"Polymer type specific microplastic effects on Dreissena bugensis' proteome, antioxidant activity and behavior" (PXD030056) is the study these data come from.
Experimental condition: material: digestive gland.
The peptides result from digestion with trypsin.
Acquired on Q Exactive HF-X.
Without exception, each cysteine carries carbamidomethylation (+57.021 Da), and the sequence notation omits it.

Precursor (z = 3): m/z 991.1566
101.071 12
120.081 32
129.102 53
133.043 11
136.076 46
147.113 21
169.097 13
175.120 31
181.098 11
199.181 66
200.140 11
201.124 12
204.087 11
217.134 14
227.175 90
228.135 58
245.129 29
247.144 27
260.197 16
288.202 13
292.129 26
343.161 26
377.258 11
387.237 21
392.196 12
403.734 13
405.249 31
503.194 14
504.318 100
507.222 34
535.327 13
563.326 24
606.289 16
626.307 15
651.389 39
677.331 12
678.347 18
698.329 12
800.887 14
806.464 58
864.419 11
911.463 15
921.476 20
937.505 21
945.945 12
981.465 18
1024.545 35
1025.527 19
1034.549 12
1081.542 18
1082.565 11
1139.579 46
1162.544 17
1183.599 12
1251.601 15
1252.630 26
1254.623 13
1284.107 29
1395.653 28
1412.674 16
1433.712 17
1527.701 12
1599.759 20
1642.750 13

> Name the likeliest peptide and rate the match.
KLYPFFDVAYQGFGSGCIDKDAFGLR (0.99)

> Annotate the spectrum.
806.464 -> y7 | 136.076 -> immonium Y | 507.222 -> internal-PFFD | 120.081 -> immonium F | 405.249 -> b3 | 175.120 -> y1 | 1284.107 -> y23^2 | 1395.653 -> y13 | 292.129 -> internal-FGS | 563.326 -> y5 | 387.237 -> b3-H2O | 1599.759 -> y15 | 921.476 -> y8 | 678.347 -> y6 | 981.465 -> y18^2 | 606.289 -> internal-PFFDV | 1412.674 -> b12-NH3 | 911.463 -> b7 | 626.307 -> y11^2 | 1251.601 -> y11 | 403.734 -> y7^2 | 288.202 -> y2 | 945.945 -> y17^2 | 392.196 -> internal-PFF | 101.071 -> immonium Q | 1034.549 -> y9 | 677.331 -> internal-PFFDVA | 698.329 -> y13^2 | 864.419 -> y16^2 | 133.043 -> immonium C(cam) | 377.258 -> a3

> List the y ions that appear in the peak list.
y1, y2, y5, y6, y7, y8, y9, y11, y13, y15, y16, y17, y18 and y23.